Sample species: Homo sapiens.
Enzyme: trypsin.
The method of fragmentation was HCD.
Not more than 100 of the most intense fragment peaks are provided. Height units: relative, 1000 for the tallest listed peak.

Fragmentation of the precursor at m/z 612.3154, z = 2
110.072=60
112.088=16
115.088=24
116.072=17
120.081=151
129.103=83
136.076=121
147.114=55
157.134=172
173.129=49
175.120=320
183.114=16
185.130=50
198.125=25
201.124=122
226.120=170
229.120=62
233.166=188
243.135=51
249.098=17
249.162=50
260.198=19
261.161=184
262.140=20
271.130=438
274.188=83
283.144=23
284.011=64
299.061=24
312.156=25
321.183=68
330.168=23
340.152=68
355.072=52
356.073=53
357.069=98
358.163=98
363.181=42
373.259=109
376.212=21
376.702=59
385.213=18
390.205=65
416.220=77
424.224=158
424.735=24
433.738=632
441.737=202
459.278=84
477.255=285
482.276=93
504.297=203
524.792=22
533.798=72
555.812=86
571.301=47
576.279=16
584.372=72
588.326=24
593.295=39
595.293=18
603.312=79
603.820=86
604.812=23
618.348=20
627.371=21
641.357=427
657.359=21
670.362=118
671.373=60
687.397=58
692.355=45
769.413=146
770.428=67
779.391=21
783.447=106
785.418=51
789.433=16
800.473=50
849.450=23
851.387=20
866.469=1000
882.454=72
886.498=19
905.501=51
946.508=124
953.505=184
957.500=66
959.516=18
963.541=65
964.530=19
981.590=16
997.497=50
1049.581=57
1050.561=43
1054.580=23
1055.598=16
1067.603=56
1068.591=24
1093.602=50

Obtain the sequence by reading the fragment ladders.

The 2+ precursor at m/z 612.3154 corresponds to a neutral mass of 1222.616 Da.

Starting from water plus a proton (19.018), the y series reads from the C-terminus:
y1 175.120: +156.102 = R
y2 274.188: +99.068 = V
y3 373.259: +99.071 = V
y4 504.297: +131.038 = M
y5 641.357: +137.060 = H
y6 769.413: +128.056 = Q
y7 866.469: +97.056 = P
y8 953.505: +87.036 = S
From the last y ion to the whole peptide (MH+): 270.12 = a stretch of undetermined residues

Take a proton (1.007) as the start and read the b series from the N-terminus:
b ion 271.130: +270.123 = a stretch of undetermined residues
b ion 358.163: +87.033 = S

Putting the steps together: [270.123]SPQHMVVR. This is not a full sequence.

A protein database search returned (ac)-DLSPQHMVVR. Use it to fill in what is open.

270.123 Da is (ac)-DL, whose residues add up to 270.122.
The whole peptide comes to 1222.613 Da, against 1222.616 measured.

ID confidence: almost certain
Peak annotations: 866.469 (y7) | 433.738 (y7 2+) | 271.130 (b2) | 641.357 (y5) | 175.120 (y1) | 477.255 (y8 2+) | 504.297 (y4) | 953.505 (y8) | 226.120 (internal-PQ) | 769.413 (y6) | 201.124 (internal-LS) | 373.259 (y3) | 358.163 (b3) | 274.188 (y2) | 603.312 (p-H2O 2+) | 533.798 (y9 2+) | 340.152 (b3-H2O) | 321.183 (y5 2+) | 110.072 (H immonium) | 376.702 (y6-NH3 2+) | 243.135 (a2) | 173.129 (internal-LS-CO) | 692.355 (internal-PQHMVV) | 363.181 (internal-PQH) | 198.125 (internal-PQ-CO) | 330.168 (a3) | 849.450 (y7-NH3) | 524.792 (y9-H2O 2+) | 385.213 (y6 2+) | 112.088 (R-NH3 immonium) | 183.114 (internal-LS-H2O)